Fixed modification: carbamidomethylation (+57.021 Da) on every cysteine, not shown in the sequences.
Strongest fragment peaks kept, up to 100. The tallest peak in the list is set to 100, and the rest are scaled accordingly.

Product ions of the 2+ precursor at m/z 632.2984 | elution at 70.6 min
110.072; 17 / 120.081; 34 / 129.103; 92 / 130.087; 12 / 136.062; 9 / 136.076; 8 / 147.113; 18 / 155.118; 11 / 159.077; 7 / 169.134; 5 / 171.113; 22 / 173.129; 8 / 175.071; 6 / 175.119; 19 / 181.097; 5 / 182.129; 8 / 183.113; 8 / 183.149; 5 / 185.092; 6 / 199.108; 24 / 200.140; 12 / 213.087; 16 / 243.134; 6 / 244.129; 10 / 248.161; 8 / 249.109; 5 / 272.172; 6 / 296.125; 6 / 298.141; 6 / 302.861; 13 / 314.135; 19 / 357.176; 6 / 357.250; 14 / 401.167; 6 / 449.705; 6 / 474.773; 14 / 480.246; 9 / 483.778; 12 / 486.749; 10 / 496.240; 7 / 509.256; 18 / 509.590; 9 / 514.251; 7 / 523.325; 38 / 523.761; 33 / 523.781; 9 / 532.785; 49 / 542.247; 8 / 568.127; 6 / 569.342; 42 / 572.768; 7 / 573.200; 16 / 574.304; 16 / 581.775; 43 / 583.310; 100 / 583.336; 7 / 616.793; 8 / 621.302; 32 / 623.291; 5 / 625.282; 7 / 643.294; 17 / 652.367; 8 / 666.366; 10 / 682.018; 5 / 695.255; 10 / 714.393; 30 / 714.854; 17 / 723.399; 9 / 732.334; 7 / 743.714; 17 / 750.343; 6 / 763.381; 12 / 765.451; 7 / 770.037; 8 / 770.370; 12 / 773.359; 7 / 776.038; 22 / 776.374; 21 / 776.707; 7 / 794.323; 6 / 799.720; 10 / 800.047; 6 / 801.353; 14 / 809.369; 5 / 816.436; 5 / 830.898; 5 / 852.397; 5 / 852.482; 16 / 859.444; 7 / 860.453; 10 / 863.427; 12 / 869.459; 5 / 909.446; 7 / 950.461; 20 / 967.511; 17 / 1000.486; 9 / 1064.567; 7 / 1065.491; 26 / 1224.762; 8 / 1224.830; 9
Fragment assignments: 147.113 (y1 +K), 357.250 (y3 +PL), 621.302 (y5 +PS(ph)), 750.343 (y6 +E), 863.427 (y7 +L), 950.461 (y8 +S), 1065.491 (y9 +D), 581.775 (y10^2 +P), 199.108 (b2 +TP), 314.135 (b3 +D), 401.167 (b4 +S), 514.251 (b5 +L), 643.294 (b6 +E), 129.103 (y1-H2O), 130.087 (y1-NH3), 523.325 (y5-H3PO4), 652.367 (y6-H3PO4), 732.334 (y6-H2O), 765.451 (y7-H3PO4), 852.482 (y8-H3PO4), 967.511 (y9-H3PO4), 1064.567 (y10-H3PO4), 532.785 (y10-H3PO4^2), 572.768 (y10-H2O^2), 181.097 (b2-H2O), 296.125 (b3-H2O), 496.240 (b5-H2O), 625.282 (b6-H2O), 809.369 (b8-H3PO4), 171.113 (a2), 583.310 (precursor-H3PO4^2), 623.291 (precursor-H2O^2), 185.092 (PD-CO internal), 213.087 (PD internal), 243.134 (LE internal), 542.247 (PDSLE internal)
Proposed peptide: TPDSLEPS(ph)PLK [99%]
Modified residues: phosphorylation on S8 | Precursor error: +2.1 ppm | Backbone bonds with an ion: 8 of 10 | Protein match: Ankyrin-2 (ANK2, Q01484) | Species: Homo sapiens | Order taken from the database: P7-S8, P9-L10

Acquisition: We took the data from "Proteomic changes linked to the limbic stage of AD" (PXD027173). Sample species: Homo sapiens. Digestion of the proteins employed trypsin. Instrument used: Q Exactive HF. Fragmentation used: HCD.